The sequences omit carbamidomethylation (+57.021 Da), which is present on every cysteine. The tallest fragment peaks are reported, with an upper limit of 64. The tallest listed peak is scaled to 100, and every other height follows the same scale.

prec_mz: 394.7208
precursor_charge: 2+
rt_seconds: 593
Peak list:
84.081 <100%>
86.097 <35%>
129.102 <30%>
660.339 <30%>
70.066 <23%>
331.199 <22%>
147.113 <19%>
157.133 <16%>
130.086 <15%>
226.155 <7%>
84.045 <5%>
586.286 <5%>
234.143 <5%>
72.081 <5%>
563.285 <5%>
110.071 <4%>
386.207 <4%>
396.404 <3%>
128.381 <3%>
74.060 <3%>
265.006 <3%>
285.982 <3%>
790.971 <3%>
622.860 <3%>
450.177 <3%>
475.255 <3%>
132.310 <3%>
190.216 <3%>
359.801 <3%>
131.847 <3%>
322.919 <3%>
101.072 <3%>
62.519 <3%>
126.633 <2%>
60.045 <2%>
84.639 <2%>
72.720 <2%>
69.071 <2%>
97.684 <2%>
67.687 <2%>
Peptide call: KPTMPSK (0.99)
Modified residues: none
Precursor error: +1.1 ppm
Matched intensity: 67%
Bonds covered: 5 of 6
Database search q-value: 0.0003
Protein match: TOM70 (MEDL_47691, A0A8S3TN41)
Protein positions: 169-175
Taxon: Mytilus edulis
Order not fixed by the main ion series: T3-M4
Peak assignments: 84.081 = immonium K-NH3; 129.102 = y1-H2O; 660.339 = y6; 70.066 = immonium P; 331.199 = y3; 147.113 = y1; 130.086 = y1-NH3; 226.155 = b2; 234.143 = y2; 563.285 = y5; 386.207 = parent-NH3 2+; 74.060 = immonium T; 60.045 = immonium S

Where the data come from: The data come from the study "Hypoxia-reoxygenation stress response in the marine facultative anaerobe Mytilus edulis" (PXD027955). The sample was sourced from Mytilus edulis. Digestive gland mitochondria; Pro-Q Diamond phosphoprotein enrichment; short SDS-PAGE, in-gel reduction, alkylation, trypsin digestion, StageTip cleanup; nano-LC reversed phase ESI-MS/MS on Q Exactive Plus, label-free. Recorded for this sample: material: digestive gland mitochondria; extract: phosphoprotein enrichment; treatment: hypoxia-reoxygenation (10 min anoxia, 15 min reoxygenation). The sample was digested using trypsin.